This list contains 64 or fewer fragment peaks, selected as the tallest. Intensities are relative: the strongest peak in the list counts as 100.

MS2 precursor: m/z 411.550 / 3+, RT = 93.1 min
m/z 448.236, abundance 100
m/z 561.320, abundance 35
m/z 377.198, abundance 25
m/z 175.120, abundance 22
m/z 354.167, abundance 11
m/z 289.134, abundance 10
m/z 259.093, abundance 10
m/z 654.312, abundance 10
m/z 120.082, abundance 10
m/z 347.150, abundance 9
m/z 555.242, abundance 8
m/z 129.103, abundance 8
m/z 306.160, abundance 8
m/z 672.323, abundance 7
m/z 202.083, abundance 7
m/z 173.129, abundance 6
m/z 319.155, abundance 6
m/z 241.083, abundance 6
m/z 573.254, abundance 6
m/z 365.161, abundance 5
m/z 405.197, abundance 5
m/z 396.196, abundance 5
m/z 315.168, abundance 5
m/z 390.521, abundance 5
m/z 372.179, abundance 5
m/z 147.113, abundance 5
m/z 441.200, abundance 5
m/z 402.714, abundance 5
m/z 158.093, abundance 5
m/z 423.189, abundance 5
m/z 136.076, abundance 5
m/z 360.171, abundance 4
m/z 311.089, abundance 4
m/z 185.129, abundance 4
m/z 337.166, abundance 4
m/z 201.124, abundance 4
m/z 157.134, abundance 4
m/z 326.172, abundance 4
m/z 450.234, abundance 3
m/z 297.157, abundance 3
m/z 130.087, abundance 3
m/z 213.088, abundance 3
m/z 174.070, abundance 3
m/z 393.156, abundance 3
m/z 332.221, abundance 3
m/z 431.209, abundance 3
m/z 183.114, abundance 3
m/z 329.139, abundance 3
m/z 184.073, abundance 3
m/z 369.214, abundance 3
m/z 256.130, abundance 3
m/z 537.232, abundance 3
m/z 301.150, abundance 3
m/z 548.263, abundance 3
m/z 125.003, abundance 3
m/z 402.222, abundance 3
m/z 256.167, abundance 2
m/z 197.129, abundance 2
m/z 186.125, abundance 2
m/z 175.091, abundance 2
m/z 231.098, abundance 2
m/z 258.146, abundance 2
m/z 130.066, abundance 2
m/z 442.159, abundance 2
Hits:
* EELSNVLAAMR (0.99)
Formula: C51H89N15O18S; Monoisotopic mass: 1231.6231 Da; Share of listed intensity explained: 71%; Bond coverage: 8 of 10; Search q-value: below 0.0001; Protein: Large ribosomal subunit protein eL36 (RPL36, Q9Y3U8); Residues: 88-98; Organism: Homo sapiens; Measured neutral mass: 1231.628 Da; Stretches of unproven order: S4-N5
Annotated peaks: 157.134 = LA-CO internal, 158.093 = y1-NH3+, 173.129 = LS-CO internal, 175.120 = y1+, 183.114 = LS-H2O internal, 184.073 = SN-H2O internal, 185.129 = LA internal, 201.124 = LS internal, 202.083 = SN internal, 231.098 = a2+, 241.083 = b2-H2O+, 256.167 = LAA internal, 259.093 = b2+, 289.134 = y2-NH3+, 297.157 = LSN-H2O internal, 301.150 = SNV internal, 306.160 = y2+, 315.168 = LSN internal, 354.167 = b3-H2O+, 360.171 = y3-NH3+, 372.179 = b3+, 377.198 = y3+, 431.209 = y4-NH3+, 441.200 = b4-H2O+, 448.236 = y4+, 555.242 = b5-H2O+, 561.320 = y5+, 573.254 = b5+, 654.312 = b6-H2O+, 672.323 = b6+

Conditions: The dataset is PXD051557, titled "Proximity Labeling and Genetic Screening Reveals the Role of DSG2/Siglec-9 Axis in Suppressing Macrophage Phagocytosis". Species of origin: Homo sapiens. Digested with trypsin. Mass spectrometer Q Exactive, fragmentation HCD.